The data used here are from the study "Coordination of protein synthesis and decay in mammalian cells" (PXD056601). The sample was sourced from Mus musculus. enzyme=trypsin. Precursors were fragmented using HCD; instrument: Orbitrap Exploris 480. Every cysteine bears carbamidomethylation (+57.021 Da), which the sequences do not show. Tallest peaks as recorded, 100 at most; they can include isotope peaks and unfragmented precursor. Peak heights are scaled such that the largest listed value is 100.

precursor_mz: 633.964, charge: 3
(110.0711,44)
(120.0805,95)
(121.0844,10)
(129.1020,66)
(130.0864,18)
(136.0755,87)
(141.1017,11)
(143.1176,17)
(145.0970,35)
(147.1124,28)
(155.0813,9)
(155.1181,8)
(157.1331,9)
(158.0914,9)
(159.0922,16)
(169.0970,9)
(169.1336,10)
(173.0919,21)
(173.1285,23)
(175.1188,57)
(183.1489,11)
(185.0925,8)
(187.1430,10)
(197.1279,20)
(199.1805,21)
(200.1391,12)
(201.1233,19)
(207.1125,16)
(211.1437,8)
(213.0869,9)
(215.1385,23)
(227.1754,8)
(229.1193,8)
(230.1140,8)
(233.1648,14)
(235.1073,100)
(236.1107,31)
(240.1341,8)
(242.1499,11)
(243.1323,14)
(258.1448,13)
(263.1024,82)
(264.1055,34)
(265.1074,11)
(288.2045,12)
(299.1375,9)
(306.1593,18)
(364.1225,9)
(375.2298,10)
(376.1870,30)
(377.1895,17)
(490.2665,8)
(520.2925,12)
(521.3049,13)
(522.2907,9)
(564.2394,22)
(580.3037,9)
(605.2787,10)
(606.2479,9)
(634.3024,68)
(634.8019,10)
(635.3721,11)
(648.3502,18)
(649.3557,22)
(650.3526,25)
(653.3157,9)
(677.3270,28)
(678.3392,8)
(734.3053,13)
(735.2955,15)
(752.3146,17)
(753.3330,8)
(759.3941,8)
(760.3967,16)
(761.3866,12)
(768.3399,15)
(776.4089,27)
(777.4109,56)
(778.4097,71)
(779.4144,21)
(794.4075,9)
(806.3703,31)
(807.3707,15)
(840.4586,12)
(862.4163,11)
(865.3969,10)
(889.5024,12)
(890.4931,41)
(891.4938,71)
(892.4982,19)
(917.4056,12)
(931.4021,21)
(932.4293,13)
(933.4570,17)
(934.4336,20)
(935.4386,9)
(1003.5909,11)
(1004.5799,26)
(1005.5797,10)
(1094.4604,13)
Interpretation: QHDIEELTQELEEMR
Reliability: 0.99
Modifications: none; Elemental formula: C78H126N22O31S; Intensity explained: 16%; Bond coverage: 8 of 14; Taxon: Mus musculus; Measured neutral mass: 1898.870 Da; Stretches of unproven order: Q1-E6
Interpreted peaks:
175.12,y1+
110.07,immonium H
806.37,y6+
677.33,y5+
564.24,y4+
934.43,y7+
306.16,y2+
752.31,b6+
807.37,y6+ isotope
735.30,b6-NH3+
734.31,b6-H2O+
917.41,y7-NH3+
865.40,b7+
606.25,b5-NH3+
158.09,y1-NH3+
935.44,y7+ isotope
364.12,b3-NH3+
Probable co-eluting peptide: DFLLQQTMLR/2 at m/z 632.84, with b2+ 263.10, y2+ 288.20, b3+ 376.19, y4+ 520.29, y5+ 648.35, y6+ 776.41